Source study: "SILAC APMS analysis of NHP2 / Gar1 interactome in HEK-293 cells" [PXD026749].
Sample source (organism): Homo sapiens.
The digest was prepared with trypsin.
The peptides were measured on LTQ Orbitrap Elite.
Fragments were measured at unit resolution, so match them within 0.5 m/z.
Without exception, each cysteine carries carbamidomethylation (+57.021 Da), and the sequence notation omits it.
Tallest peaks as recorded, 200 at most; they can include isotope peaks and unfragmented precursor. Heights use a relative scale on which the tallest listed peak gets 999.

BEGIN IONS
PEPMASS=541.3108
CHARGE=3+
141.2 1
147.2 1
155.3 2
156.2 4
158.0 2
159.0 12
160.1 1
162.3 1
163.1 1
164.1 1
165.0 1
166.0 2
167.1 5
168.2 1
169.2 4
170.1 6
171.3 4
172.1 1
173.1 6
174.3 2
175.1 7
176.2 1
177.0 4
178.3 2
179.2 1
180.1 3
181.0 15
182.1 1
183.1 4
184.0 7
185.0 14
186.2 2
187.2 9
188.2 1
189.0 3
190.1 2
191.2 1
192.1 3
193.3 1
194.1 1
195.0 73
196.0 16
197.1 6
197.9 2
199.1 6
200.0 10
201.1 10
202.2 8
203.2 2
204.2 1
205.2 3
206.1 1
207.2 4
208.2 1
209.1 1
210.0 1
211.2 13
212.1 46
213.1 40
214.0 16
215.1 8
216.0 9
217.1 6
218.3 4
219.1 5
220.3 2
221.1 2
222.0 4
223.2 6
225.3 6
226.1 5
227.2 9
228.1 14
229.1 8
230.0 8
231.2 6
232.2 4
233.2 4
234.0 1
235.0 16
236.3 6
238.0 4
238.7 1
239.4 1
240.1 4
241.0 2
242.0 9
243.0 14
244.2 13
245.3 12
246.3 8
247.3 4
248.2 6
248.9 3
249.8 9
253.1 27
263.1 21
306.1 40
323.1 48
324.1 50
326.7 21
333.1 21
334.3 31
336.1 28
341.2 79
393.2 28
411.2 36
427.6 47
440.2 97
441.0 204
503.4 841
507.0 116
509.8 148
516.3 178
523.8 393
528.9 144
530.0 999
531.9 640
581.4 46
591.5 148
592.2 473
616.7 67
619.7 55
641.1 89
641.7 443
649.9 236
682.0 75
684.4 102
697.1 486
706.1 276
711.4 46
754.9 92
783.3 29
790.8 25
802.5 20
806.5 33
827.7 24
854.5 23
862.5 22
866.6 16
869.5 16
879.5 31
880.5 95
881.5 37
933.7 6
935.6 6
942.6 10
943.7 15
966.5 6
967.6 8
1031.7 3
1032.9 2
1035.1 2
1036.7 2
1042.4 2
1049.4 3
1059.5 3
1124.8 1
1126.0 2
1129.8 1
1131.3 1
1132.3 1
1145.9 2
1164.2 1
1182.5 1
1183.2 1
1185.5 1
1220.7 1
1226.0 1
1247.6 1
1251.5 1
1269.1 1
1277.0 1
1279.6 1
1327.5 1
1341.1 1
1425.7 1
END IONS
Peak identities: 684.4 (y5+); 783.3 (y6+ +V); 880.5 (y7+ +P); 441.0 (y7++); 507.0 (y8++ +K(+4)); 592.2 (y10++ +GL); 641.7 (y11++ +V); 706.1 (y12++ +E); 754.9 (y13++ +P); 503.4 (y13+++); 212.1 (b2+ +NP); 341.2 (b3+ +E); 440.2 (b4+ +V); 862.5 (y7-H2O+); 697.1 (y12-H2O++); 195.0 (b2-NH3+); 323.1 (b3-H2O+); 324.1 (b3-NH3+); 411.2 (b8-H2O++); 881.5 (y7+ iso1)
ID: NPEVGLK(+4)PVWYSPK(+4) (very high, 98%)
PTMs: a SILAC label on K7 and a SILAC label on K14 | Formula: C77H108[2H]8N18O20 | Precursor mass error: -0.6 ppm | Share of listed intensity explained: 46% | Backbone bonds with an ion: 8 of 13 | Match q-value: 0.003 | From protein: Bifunctional glutamate/proline--tRNA ligase (EPRS1, P07814) | Measured neutral mass: 1620.911 Da | Stretches of unproven order: G5-L6, W10-K14